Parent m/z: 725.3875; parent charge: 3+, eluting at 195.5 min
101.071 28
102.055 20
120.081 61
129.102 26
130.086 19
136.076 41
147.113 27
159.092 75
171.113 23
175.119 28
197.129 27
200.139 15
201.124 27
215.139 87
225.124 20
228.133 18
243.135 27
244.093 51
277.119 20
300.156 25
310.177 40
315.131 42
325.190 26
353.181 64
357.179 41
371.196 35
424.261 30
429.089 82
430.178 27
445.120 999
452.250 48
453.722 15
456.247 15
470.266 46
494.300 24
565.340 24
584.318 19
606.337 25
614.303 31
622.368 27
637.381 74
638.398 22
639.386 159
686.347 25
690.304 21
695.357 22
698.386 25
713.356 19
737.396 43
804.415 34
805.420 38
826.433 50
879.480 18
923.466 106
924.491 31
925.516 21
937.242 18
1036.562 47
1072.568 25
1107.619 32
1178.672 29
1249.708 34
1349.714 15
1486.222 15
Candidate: ELGAVIDQVAAALWDQALYK (confident, 99%)
Modifications: none
Chemical formula: C100H156N24O30
Observed mass: 2173.141 Da
Order not fixed by the main ion series: E1-L2, I6-D7, A17-L18
Assignments:
- Imm-Q, 101.071
- a1, 102.055
- y1-H2O, 129.102
- y1-NH3, 130.086
- Imm-Y, 136.076
- y1, 147.113
- Imm-W, 159.092
- a2, 215.139
- b2-H2O, 225.124
- b2, 243.135
- b3, 300.156
- y2, 310.177
- int DQA, 315.131
- b4-H2O, 353.181
- int IDQ, 357.179
- b4, 371.196
- int WDQ, 430.178
- b5-H2O, 452.250
- y7-NH3++, 453.722
- int VIDQ, 456.247
- b5, 470.266
- y4, 494.300
- b6-H2O, 565.340
- y5, 622.368
- b7, 698.386
- y6, 737.396
- b8, 826.433
- y7, 923.466
- b9, 925.516
- y8, 1036.562

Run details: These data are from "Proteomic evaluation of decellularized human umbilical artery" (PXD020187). The analysed material came from Homo sapiens. Recorded for this sample: material: umbilical artery; treatment: native (not decellularized). Protein cleavage by trypsin. The measurements used LTQ as the mass spectrometer and HCD for fragmentation.